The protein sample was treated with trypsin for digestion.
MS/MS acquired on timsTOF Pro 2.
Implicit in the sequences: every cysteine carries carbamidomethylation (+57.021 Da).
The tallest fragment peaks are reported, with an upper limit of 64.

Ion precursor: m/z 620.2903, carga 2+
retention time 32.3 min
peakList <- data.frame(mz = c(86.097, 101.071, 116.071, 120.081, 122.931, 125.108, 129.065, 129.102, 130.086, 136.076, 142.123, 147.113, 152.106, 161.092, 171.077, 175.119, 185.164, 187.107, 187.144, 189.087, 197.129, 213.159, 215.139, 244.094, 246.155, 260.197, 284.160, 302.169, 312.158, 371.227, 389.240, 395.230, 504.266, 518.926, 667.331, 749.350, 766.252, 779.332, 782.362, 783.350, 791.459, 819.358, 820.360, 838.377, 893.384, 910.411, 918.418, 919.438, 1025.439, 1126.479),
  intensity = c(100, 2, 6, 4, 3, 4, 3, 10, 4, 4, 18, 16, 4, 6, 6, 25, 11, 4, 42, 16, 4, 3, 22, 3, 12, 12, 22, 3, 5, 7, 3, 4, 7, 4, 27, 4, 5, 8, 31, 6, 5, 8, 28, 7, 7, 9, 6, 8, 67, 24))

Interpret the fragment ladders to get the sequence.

The precursor appears at m/z 620.2903 with charge 2+; its neutral mass is 1238.566 Da.

Reading from the C-terminal end, the y series starts at water plus a proton (19.018):
y1 147.113: +128.095 = K
y2 260.197: +113.084 = L/I
y3 389.240: +129.043 = E
y4 504.266: +115.026 = D
y5 667.331: +163.065 = Y
y6 782.362: +115.031 = D
y7 910.411: +128.049 = Q
y8 1025.439: +115.028 = D
y9 1126.479: +101.040 = T
Gap from the last y ion to MH+: 113.09 = L/I

The sequence assigned to this spectrum is LTDQDYDEIK, and its computed mass is 1238.567 Da. The masses do not tell L from I, so that choice is not read from the ladders.

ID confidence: very strong
Fragment assignments: L/I immonium (86.10) | Q immonium (101.07) | y1-18 (129.10) | y1-17 (130.09) | Y immonium (136.08) | y1 (147.11) | a2 (187.14) | b2-18 (197.13) | b2 (215.14) | DQ internal (244.09) | y2 (260.20) | a3 (302.17) | b3-18 (312.16) | y3-18 (371.23) | y3 (389.24) | y4 (504.27) | y5 (667.33) | y6 (782.36) | y7-17 (893.38) | y7 (910.41) | y8 (1025.44) | y9 (1126.48)